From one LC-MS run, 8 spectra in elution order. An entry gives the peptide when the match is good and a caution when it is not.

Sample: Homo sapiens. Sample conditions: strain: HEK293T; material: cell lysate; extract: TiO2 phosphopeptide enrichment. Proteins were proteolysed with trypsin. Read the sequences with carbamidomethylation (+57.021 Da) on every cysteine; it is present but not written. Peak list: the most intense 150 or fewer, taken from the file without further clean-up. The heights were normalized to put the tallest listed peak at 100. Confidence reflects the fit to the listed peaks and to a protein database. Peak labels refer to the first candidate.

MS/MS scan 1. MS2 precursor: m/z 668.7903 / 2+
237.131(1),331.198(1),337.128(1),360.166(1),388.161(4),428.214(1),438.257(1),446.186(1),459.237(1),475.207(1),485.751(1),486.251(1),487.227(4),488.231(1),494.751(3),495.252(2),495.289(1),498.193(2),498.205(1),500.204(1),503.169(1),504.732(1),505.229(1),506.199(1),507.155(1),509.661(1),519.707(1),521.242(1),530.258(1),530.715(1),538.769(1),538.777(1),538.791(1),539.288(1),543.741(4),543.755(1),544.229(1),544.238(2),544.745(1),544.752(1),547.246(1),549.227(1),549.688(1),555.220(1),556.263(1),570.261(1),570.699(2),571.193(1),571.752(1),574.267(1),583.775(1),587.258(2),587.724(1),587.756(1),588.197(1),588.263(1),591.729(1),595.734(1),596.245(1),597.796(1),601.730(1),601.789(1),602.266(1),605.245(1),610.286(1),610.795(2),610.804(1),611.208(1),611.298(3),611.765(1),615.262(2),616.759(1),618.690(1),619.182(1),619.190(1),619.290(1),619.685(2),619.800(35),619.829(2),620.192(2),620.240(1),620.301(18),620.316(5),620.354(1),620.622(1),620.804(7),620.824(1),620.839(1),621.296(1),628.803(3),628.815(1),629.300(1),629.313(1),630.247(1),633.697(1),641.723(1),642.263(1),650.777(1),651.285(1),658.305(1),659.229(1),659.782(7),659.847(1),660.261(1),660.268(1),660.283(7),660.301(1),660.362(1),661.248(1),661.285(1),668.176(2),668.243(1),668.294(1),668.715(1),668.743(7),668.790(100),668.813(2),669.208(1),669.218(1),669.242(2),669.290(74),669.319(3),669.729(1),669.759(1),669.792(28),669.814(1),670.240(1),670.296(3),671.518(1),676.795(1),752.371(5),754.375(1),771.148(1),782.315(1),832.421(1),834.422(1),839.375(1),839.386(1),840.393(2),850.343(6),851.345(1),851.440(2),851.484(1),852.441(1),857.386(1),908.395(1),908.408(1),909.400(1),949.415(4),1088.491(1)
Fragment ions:
ion	m/z
y3	331.198
y4	498.193
y7	850.343
y8	949.415
y8 2+	475.207
y9 2+	543.741
y10 2+	587.258
b3	388.161
b4	487.227
b5	574.267
b7	839.375
b10 2+	595.734
y7-H3PO4	752.371
y8-H3PO4	851.440
y9-H3PO4 2+	494.751
b8-H3PO4	908.395
a3	360.166
a4	459.237
prec-H3PO4 2+	619.800
prec-H2O 2+	659.782
prec-NH3 2+	660.268
prec 2+	668.790
b4 13C	488.231
y9-H3PO4 2+ 13C	495.252
y9 2+ 13C	544.238
y10 2+ 13C	587.756
y7 13C	851.345
y8-H3PO4 13C	852.441
b8-H3PO4 13C	909.400
Peptide matches:
* YSHVSQHS[Phospho]PSK	high
Backbone bonds with an ion: 8 of 10 | Observed mass: 1335.566 Da | Stretches of unproven order: Q6-H7, P9-S10

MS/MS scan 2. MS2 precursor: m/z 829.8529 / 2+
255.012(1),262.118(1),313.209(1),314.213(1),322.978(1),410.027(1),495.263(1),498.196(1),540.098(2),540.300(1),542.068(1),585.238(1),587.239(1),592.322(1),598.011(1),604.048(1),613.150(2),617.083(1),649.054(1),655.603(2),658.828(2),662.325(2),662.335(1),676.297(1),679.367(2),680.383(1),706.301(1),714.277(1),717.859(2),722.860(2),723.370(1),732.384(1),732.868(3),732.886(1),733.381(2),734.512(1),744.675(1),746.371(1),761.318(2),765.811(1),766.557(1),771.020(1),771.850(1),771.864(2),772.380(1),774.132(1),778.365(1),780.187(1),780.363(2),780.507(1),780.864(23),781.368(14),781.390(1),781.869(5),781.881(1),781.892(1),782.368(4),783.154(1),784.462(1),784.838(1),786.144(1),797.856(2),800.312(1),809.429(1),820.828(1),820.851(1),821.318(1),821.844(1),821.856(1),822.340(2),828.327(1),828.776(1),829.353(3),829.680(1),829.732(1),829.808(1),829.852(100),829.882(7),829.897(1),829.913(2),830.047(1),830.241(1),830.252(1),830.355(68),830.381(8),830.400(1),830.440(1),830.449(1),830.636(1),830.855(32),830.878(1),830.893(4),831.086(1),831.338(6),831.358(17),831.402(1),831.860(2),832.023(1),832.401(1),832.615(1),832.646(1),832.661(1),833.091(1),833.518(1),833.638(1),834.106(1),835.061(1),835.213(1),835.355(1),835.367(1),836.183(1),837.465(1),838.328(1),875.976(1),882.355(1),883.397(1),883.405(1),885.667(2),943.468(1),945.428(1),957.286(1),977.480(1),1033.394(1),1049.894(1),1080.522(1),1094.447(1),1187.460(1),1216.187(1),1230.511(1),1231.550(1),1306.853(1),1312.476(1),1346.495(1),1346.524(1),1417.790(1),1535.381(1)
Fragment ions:
ion	m/z
y4	498.196
y5	585.238
y6	714.277
y8	882.355
y12	1346.495
b2	313.209
b5	706.301
b8	945.428
b6-H3PO4	679.367
b11-H3PO4	1230.511
prec-H3PO4 2+	780.864
prec-H2O 2+	820.851
prec 2+	829.852
prec-H3PO4 2+ 13C	781.368
prec-H3PO4 2+ 13C2	781.869
prec-H3PO4 2+ 13C3	782.368
Peptide matches:
* RRPES[Phospho]APAESS[Phospho]PSK	low
* RRPES[Phospho]APAESSPS[Phospho]K	very low
Observed mass: 1657.691 Da

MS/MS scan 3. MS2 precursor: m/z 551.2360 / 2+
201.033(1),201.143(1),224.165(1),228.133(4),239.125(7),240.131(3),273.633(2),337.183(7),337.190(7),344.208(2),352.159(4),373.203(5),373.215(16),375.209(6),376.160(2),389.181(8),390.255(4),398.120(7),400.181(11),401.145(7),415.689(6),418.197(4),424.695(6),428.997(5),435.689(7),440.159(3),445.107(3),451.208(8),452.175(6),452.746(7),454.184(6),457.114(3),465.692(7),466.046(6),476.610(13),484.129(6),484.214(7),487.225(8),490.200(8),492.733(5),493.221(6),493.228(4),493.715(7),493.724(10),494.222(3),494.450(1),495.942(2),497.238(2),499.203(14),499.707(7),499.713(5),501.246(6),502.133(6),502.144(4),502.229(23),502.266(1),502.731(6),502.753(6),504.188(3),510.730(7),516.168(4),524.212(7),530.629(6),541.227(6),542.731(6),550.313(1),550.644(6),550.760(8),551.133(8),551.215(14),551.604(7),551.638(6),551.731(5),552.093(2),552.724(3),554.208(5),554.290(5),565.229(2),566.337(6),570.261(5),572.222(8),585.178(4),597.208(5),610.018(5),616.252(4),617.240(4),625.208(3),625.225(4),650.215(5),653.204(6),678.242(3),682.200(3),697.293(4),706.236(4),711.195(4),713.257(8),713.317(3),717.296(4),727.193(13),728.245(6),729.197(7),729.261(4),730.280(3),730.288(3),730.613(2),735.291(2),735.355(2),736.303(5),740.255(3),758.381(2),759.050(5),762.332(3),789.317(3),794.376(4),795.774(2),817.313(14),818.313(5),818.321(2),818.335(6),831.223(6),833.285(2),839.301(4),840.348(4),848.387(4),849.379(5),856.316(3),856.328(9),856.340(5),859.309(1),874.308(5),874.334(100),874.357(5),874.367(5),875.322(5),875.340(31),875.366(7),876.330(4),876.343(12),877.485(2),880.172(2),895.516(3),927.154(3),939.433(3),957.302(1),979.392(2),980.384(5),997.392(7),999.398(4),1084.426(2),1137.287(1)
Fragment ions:
ion	m/z
y3	373.203
y5	730.280
y6	817.313
y7	874.334
b2	228.133
b6	729.261
y5-NH3	713.257
y7-H2O	856.328
internal GSNY[Phospho]	502.133
y6 13C	818.313
y6 13C	818.321
Peptide matches:
* NIGSNY[Phospho]PEK	very high
Backbone bonds with an ion: 4 of 8 | Observed mass: 1100.457 Da | Stretches of unproven order: N1-I2, N5-Y6, P7-K9

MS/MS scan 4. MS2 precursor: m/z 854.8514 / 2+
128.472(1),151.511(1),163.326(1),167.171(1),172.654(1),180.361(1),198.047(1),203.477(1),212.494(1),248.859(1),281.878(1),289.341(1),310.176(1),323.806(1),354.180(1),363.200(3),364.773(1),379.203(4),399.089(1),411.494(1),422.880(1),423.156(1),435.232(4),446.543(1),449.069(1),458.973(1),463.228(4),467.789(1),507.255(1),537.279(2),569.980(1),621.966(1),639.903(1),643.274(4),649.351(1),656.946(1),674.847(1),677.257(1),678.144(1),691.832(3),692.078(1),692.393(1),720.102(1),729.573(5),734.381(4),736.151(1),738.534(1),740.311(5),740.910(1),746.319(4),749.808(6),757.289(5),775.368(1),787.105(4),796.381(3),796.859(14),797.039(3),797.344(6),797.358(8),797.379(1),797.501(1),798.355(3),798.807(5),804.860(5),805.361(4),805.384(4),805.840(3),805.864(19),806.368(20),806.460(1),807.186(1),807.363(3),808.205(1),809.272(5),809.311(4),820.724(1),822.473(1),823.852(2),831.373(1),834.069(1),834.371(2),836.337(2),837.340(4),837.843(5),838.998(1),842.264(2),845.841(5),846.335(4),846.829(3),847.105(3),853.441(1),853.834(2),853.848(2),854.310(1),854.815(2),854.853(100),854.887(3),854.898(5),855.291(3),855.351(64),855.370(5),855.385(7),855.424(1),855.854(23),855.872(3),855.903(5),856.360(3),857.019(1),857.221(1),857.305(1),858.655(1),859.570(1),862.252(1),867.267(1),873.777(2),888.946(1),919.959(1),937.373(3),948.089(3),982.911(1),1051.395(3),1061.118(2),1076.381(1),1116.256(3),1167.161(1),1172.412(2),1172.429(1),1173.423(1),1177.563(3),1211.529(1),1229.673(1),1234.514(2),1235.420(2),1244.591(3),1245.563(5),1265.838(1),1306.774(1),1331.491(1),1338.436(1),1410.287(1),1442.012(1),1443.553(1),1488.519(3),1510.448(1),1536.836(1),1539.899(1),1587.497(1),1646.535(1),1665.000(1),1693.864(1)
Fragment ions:
ion	m/z
y3	363.200
y5	643.274
y7	831.373
y10	1172.429
b3	379.203
b5	537.279
prec-H3PO4 2+	805.864
prec-H2O 2+	845.841
prec 2+	854.853
prec-H3PO4 2+ 13C	806.368
prec-H2O 2+ 13C	846.335
prec-H2O 2+ 13C2	846.829
y10 13C	1173.423
Peptide matches:
* LHQSASSS[Phospho]TSS[Phospho]LSTR	very low
* LHQSASSS[Phospho]TS[Phospho]SLSTR	very low
* LHQSASS[Phospho]STSS[Phospho]LSTR	very low
* LHQSASS[Phospho]STS[Phospho]SLSTR	very low
Observed mass: 1707.688 Da

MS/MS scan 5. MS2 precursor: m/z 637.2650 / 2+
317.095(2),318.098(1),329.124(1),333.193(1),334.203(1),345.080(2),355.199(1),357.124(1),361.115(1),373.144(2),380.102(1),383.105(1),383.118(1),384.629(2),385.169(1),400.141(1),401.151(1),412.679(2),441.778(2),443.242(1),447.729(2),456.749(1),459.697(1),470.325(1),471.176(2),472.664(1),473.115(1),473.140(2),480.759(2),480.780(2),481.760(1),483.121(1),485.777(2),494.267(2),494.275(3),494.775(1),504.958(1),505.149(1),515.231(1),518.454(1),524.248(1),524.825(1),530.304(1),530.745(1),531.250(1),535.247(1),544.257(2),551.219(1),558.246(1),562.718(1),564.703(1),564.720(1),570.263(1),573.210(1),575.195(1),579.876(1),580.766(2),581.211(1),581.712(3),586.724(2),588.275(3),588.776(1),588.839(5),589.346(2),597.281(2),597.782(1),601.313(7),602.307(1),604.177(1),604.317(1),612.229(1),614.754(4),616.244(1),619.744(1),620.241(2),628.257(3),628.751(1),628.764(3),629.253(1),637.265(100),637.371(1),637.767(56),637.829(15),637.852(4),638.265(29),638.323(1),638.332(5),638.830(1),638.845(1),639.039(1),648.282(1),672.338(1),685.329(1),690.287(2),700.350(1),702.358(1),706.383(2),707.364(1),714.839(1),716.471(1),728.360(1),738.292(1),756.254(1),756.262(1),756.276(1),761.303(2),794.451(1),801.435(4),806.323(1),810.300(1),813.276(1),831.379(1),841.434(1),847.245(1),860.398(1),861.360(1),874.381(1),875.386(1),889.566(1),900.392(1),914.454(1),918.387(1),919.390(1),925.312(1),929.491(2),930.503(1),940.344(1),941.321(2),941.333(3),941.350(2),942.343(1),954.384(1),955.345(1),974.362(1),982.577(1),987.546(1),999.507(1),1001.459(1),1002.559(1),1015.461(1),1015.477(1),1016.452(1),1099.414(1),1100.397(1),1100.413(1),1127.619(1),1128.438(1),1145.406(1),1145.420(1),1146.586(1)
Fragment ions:
ion	m/z
y2	333.193
y5	761.303
y6	874.381
b2	400.141
b4	756.254
b5	813.276
b6	941.333
b6 2+	471.176
y3-H2O	443.242
b2-NH3	383.118
prec-H3PO4 2+	588.275
prec-H2O 2+	628.257
prec-NH3 2+	628.751
prec 2+	637.265
prec-H3PO4 2+ 13C	588.776
prec-H2O 2+ 13C	628.764
prec-NH3 2+ 13C	629.253
prec 2+ 13C	637.767
prec 2+ 13C2	638.265
y6 13C	875.386
b6 13C	942.343
Peptide matches:
* Y[Phospho]RLY[Phospho]GQWK	high
Backbone bonds with an ion: 5 of 7 | Observed mass: 1272.515 Da | Stretches of unproven order: Y1-R2, W7-K8

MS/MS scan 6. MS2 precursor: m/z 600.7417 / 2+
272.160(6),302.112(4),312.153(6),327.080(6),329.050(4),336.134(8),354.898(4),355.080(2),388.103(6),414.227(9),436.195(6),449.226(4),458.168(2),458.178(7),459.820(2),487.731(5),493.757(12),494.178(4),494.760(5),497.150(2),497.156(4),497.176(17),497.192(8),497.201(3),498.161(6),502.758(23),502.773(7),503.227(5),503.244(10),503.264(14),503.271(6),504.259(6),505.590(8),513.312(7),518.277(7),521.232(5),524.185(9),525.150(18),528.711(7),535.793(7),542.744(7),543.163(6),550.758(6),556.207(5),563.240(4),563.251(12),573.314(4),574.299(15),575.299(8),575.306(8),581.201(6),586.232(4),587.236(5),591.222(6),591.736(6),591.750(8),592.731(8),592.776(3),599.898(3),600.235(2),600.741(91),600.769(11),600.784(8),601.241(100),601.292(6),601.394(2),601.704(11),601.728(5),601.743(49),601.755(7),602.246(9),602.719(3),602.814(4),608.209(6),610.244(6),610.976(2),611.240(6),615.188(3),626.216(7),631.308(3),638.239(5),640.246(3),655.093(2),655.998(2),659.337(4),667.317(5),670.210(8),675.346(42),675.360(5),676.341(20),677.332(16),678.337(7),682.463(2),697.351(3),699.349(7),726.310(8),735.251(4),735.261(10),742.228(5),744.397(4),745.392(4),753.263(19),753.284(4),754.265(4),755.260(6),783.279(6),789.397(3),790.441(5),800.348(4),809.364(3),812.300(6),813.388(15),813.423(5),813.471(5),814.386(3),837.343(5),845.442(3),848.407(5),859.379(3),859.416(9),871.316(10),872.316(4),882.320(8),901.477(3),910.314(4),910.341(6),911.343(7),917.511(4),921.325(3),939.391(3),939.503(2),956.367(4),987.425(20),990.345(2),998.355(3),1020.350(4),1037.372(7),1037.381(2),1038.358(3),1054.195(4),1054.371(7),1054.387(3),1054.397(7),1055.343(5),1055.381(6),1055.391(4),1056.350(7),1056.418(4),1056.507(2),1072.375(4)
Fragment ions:
ion	m/z
y4	563.251
y5	676.341
y6	813.388
y7	1056.418
y7 2+	528.711
b4	525.150
b5	638.239
b6	753.263
b8	1054.371
b6-H2O	735.251
b7-H2O	921.325
a4	497.156
a5	610.244
prec-H2O 2+	591.736
prec 2+	600.741
prec 2+ 13C	601.241
b6 13C	754.265
y6 13C	814.386
Peptide matches:
* GSY[Phospho]HLDWDK	very high
Backbone bonds with an ion: 6 of 8 | Observed mass: 1199.469 Da | Stretches of unproven order: G1-S2, W7-D8

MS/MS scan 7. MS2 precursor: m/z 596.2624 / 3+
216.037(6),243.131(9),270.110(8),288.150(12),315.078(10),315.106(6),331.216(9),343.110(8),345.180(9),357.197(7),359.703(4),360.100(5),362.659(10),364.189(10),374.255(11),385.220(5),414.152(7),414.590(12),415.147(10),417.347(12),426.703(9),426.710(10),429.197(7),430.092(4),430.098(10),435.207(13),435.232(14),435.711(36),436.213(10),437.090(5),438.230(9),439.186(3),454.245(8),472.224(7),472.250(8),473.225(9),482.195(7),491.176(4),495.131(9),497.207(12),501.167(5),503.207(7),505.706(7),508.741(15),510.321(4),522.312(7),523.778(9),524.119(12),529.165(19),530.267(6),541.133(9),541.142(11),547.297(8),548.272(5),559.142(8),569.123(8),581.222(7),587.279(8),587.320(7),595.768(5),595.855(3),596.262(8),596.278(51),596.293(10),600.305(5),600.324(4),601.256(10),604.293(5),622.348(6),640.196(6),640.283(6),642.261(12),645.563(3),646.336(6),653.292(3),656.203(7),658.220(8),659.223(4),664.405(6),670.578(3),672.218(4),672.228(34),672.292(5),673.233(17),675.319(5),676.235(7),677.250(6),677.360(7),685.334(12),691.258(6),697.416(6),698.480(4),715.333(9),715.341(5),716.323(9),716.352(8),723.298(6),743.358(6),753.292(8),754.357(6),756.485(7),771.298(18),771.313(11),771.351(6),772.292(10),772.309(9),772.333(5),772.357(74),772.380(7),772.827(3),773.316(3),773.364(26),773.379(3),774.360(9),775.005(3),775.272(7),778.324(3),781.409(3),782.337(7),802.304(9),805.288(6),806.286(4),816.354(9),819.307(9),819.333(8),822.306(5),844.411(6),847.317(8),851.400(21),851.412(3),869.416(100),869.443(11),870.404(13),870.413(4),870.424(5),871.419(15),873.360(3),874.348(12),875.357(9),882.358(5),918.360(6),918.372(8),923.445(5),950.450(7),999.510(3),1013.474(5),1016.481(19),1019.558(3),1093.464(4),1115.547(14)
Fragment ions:
ion	m/z
y3	385.220
y4	472.250
y6	600.305
y7	715.333
y8	772.357
y9	869.416
y9 2+	435.207
y10	1016.481
y10 2+	508.741
y11	1115.547
b2	243.131
b4	429.197
b5	672.228
b6	771.298
b7	918.360
y4-H2O	454.245
y8-H2O	754.357
y9-H2O	851.400
b6-H2O	753.292
prec 3+	596.262
internal PGD	270.110
internal DAY[Phospho]	430.098
internal DAY[Phospho]V	529.165
internal EDAY[Phospho]	559.142
b5 13C	673.233
y9 13C	870.413
Peptide matches:
* LEDAY[Phospho]VFPGDGASHTK	very high
Backbone bonds with an ion: 10 of 15 | Observed mass: 1785.765 Da | Stretches of unproven order: L1-E2, D3-A4, G11-A12, H14-K16

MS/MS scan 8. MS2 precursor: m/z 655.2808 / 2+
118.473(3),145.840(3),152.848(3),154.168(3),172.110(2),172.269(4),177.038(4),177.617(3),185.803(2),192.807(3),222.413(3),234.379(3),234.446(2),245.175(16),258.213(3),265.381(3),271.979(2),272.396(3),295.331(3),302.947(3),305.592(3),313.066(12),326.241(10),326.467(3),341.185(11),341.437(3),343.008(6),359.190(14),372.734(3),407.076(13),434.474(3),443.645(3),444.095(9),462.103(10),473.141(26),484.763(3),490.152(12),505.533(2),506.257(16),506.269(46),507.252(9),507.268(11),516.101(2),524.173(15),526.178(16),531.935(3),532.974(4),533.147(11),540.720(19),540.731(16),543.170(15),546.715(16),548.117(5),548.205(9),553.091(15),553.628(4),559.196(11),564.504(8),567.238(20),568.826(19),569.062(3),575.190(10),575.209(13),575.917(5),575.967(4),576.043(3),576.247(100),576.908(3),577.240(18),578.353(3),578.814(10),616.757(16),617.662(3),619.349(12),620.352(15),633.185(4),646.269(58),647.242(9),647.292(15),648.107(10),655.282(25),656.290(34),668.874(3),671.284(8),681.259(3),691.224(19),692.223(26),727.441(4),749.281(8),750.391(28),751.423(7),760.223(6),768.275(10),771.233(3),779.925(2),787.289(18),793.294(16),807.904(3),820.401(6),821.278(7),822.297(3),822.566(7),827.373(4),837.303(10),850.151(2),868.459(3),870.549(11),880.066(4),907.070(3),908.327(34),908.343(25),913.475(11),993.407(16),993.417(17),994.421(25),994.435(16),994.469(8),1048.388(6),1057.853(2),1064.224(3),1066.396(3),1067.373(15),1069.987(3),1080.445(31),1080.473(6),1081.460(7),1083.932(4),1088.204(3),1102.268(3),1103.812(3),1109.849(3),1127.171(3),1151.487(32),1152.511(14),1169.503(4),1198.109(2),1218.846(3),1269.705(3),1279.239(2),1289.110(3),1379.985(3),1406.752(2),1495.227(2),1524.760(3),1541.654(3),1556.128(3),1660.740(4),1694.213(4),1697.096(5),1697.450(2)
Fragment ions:
ion	m/z
y3	359.190
y4	506.257
y5	619.349
y6	750.391
y7	993.417
y8	1080.445
y8 2+	540.731
y9	1151.487
y9 2+	576.247
b6	691.224
b9	1066.396
y3-H2O	341.185
y9-H2O 2+	567.238
b9-H2O	1048.388
prec-H2O 2+	646.269
prec 2+	655.282
internal AASY[Phospho]	473.141
internal ASY[Phospho]M	533.147
Peptide matches:
* SAASY[Phospho]MLFDPK	very high
Backbone bonds with an ion: 8 of 10 | Observed mass: 1308.547 Da | Stretches of unproven order: S1-A2, P10-K11